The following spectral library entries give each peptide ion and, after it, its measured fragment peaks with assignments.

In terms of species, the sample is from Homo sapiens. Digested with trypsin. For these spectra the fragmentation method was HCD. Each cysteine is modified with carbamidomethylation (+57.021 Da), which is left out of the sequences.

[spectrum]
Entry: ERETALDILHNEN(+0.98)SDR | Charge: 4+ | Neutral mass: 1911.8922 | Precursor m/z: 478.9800
mass  Rel. Int.  assignment
159.076  7
159.600  4
166.062  6
172.802  4
175.119  13  y1
183.113  6
201.124  33  int LD-CO
205.316  5
226.616  10
229.119  14  int LD
234.123  6
251.150  12  int LH
280.143  6
328.683  9
342.201  6  int LDI
377.178  51  y3
396.578  6
430.264  13
436.677  79  y7 2+
460.507  58
492.210  8  y4
493.221  49  y8 2+
498.227  26  b4-H2O
516.244  39  b4
543.251  27  y14 3+
549.763  36  y9 2+
551.936  7
559.284  45  a5
560.294  6
569.269  28  b5-H2O
587.278  85  b5
607.275  100  y10 2+
621.256  13  y5
656.366  29
663.824  8  y11 2+
700.370  9  b6
735.290  75  y6
815.392  24  b7
872.350  33  y7
985.448  8  y8
Confidence: confident, 98%

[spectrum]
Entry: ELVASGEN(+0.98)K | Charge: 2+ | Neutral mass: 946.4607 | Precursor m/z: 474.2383
mass  Rel. Int.  assignment
70.066  16
72.082  100  imm(V)
84.045  15  imm(E-H2O)
84.081  35  imm(K-NH3)
86.097  45  imm(L/I)
101.072  7
102.056  17  a1
110.072  8
128.107  7
129.103  37  y1-H2O
130.087  16  y1-NH3
136.076  10
143.118  6  int VA-CO
147.113  45  y1
171.113  6  int VA
173.129  14
175.119  24
183.113  8
187.144  22
197.129  13
199.180  6
201.123  17
215.139  89  a2
225.123  8  b2-H2O
242.186  9
243.134  14  b2
245.126  14
260.197  62
262.140  17  y2
324.193  10  b3-H2O
327.203  7
328.224  8
346.177  11
355.212  9
448.204  9  y4
456.258  16
535.236  27  y5
606.273  31  y6
705.342  13  y7
748.365  7
Confidence: confident, 99%

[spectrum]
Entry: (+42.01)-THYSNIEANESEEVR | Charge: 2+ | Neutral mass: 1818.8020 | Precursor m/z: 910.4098
mass  Rel. Int.  assignment
110.071  11  imm(H)
166.061  8
175.119  11  y1
191.093  24
219.088  26
222.087  17
235.119  18
237.098  33
253.129  24  a2
263.113  67  b2-H2O
274.188  16  y2
281.124  46  b2
426.178  20  b3-H2O
444.188  20  b3
482.224  18
531.227  9  b4
580.322  12
581.292  18
645.273  10  b5
693.410  13
758.367  17
764.448  9
838.876  34  y14 2+
862.384  16  y7
887.418  10
888.396  18
888.923  10
892.887  22
893.416  12
901.403  77  precursor-H2O 2+
933.459  28
1062.470  50  y9
1175.597  10
1176.613  10
1289.592  30  y11
1290.654  15
1376.694  67
1522.754  8
1539.373  11
1539.777  100
Confidence: confident, 99%